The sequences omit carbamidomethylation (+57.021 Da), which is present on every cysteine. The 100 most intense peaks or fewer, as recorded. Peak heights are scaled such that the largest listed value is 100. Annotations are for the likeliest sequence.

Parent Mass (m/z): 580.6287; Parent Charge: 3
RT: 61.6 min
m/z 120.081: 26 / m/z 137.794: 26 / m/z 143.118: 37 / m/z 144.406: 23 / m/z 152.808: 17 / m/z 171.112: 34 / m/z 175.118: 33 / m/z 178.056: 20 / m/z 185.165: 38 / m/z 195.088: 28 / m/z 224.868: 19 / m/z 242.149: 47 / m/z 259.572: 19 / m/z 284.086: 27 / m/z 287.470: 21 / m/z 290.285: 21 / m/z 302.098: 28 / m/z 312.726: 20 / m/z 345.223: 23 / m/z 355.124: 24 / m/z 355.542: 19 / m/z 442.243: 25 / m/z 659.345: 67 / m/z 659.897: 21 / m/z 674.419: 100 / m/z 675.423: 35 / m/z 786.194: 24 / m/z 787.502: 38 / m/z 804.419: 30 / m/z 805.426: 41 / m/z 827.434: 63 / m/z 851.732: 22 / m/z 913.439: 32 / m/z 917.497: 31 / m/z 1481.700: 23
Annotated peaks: 175.118 -> y(1), 185.165 -> a(2), 345.223 -> y(3), 659.345 -> y(6), 827.434 -> y(8), 913.439 -> b(8)
Top candidate: IVYGHLDDPAGQEIGR
Posterior probability: 90%
PTMs: none
Calculated monoisotopic mass: 1738.8638 Da
Explained intensity: 23%
Source protein: Aconitate hydratase, mitochondrial (ACO2, A0A671VX76)
Stretches of unproven order: I1-D8, P9-A10, G11-E13, I14-G15

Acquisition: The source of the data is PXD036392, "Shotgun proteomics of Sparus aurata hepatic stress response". Sample: Sparus aurata. Conditions of this sample: material: liver; trial: net handling; time: 45 days. Proteins were proteolysed with trypsin. Spectra from Q Exactive.